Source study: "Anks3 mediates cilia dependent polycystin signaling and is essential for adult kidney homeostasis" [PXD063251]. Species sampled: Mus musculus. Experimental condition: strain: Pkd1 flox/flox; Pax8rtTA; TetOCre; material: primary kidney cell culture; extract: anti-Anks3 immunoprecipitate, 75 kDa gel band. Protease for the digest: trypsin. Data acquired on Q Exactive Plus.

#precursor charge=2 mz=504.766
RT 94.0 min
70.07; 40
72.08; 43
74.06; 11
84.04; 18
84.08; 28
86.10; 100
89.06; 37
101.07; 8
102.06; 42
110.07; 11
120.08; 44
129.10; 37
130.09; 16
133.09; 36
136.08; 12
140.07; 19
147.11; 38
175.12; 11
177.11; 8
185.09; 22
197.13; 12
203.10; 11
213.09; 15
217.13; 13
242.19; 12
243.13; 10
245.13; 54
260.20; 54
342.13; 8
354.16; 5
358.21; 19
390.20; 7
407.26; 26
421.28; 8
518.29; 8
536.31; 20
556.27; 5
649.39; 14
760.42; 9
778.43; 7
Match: ETELEFLK
P(correct): 99%
Elemental formula: C46H73N9O16 | Monoisotopic mass: 1007.5175 Da | Intensity explained: 59% | Protein: Tyrosine-protein phosphatase non-receptor type 13 (Ptpn13, Q64512) | Residues: 754-761 | Precursor neutral mass: 1007.517 Da
Fragment assignments:
Imm-T: 74.06
Imm-E-H2O: 84.04
Imm-K-NH3: 84.08
Imm-L/I: 86.10
a(1): 102.06
Imm-F: 120.08
y(1)-H2O: 129.10
y(1)-NH3: 130.09
y(1): 147.11
a(2): 203.10
b(2)-H2O: 213.09
y(2)-H2O: 242.19
internal EL: 243.13
y(2): 260.20
b(3)-H2O: 342.13
internal LEF: 390.20
y(3): 407.26
y(4)-H2O: 518.29
y(4): 536.31
y(5): 649.39
y(6)-H2O: 760.42
y(6): 778.43